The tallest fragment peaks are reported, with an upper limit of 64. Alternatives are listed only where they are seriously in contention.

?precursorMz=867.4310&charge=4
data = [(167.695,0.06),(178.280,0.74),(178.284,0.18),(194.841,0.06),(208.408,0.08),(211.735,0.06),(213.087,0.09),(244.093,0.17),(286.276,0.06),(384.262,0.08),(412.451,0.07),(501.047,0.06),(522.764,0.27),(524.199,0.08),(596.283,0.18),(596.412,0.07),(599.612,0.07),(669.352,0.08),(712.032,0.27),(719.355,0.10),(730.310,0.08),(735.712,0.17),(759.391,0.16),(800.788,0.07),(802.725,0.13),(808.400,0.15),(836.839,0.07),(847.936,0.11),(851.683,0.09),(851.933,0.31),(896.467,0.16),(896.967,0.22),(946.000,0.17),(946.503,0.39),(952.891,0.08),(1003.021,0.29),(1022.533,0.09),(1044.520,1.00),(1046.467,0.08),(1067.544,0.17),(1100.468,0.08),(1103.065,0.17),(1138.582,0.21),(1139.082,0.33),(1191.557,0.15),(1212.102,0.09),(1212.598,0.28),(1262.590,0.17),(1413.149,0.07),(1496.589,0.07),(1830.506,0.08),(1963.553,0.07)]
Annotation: 213.087 is int(PD) | 244.093 is int(NE) | 522.764 is y(9)^2+ | 596.283 is y(10)^2+ | 712.032 is b(18)^3+ | 719.355 is y(6) | 735.712 is b(19)^3+ | 759.391 is b(20)^3+ | 808.400 is b(21)^3+ | 896.467 is b(15)^2+ | 896.967 is b(15)^2+ iso1 | 946.000 is b(16)^2+ | 1003.021 is b(17)^2+ | 1022.533 is b(8) | 1044.520 is y(9) | 1067.544 is b(18)^2+ | 1103.065 is b(19)^2+ | 1138.582 is b(20)^2+ | 1139.082 is b(20)^2+ iso1 | 1191.557 is y(10) | 1212.102 is b(21)^2+ | 1262.590 is y(11)
Best candidate: KQFETFQILNEKGEVVNEAAM(+15.99)PDLTDDQLK
Confidence: high, 90%
Modified residues: oxidation on M21
Elemental formula: C151H240N38O53S
Theoretical neutral mass: 3465.6974 Da
Cleavages seen: 9 of 29
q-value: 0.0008
From protein: Pyruvate dehydrogenase E1 component subunit alpha (pdhA, P21881)
Residues: 21-50
Protein's organism: Bacillus subtilis
Measured neutral mass: 3465.695 Da
Order not shown by the fragments: K1-I8, L9-V15, P22-L24, T25-K30

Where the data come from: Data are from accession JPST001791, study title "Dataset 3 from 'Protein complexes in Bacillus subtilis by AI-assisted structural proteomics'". Sample: Bacillus subtilis subsp. subtilis str. 168. In-cell crosslinking mass spectrometry with the cleavable crosslinker DSSO was used to map protein-protein interactions in Bacillus subtilis. For this dataset the soluble proteome of crosslinked cells was separated by protein size exclusion chromatography into pools, each digested, with crosslinked peptides enriched and fractionated by cation exchange and peptide size exclusion chromatography before LC-MS; results were used to validate AlphaFold-Multimer models. Experimental condition: strain: 168; material: cells, soluble proteome; treatment: in-cell crosslinking with DSSO; extract: crosslinked peptides enriched by cation exchange and size exclusion chromatography. Proteolysis: trypsin. Spectra from Orbitrap Fusion Lumos.